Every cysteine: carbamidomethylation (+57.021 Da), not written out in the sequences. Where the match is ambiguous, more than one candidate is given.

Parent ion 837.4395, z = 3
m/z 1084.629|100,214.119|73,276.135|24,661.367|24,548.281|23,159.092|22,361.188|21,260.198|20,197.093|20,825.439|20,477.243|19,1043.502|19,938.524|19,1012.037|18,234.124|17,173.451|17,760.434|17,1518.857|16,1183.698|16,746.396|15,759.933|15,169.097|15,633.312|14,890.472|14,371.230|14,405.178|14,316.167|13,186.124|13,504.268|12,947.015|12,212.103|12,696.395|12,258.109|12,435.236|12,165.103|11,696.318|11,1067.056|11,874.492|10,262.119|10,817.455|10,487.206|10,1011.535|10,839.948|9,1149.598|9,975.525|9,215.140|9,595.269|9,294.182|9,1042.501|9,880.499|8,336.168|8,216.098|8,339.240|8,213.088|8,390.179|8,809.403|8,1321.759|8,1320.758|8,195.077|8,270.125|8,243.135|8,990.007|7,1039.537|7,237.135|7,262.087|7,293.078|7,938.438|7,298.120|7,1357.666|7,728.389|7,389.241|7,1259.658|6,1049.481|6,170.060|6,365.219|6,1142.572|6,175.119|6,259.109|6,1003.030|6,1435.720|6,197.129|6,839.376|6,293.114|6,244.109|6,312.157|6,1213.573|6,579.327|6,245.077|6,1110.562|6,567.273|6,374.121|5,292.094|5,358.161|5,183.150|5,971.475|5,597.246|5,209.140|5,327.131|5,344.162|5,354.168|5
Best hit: VNFQELTCPTHVPLKIEDEIK
Reliability: possible
Next best: VNFQELTCPTHVPIKIEDEIK [possible]
I/L variants: identical fragment masses.
Observed mass: 2509.297 Da
Explained peaks for the leading candidate: a2 at 186.124; b2-NH3 at 197.093; b2 at 214.119; y2 at 260.198; internal-PTH at 336.168; internal-PLK at 339.240; b3-NH3 at 344.162; internal-IED at 358.161; b3 at 361.188; y3-H2O at 371.230; internal-EDE at 374.121; y3 at 389.241; internal-NFQ at 390.179; internal-FQE at 405.178; internal-PTHV at 435.236; internal-IEDE at 487.206; y4 at 504.268; y5 at 633.312; internal-PLKIED at 696.395; y6-H2O at 728.389; y6 at 746.396; y13++ at 759.933; y13++ iso1 at 760.434; y14++ at 839.948; y7 at 874.492; y15++ at 890.472; y16++ at 947.015; y17-NH3++ at 1003.030; y17++ at 1011.535; y17++ iso1 at 1012.037; y18-NH3++ at 1067.056; y9 at 1084.629; y10 at 1183.698; y11 at 1320.758; y11 iso1 at 1321.759; y13 at 1518.857

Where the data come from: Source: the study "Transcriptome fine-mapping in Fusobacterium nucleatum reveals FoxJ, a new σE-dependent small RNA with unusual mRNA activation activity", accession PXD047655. The biological source of the sample is Fusobacterium nucleatum subsp. nucleatum ATCC 23726. Sample details: strain: ATCC 23726; material: cells; genome: NZ_CP028109.1. Proteolysis was carried out with trypsin. Tandem mass spectra were obtained on Orbitrap Fusion by means of HCD fragmentation.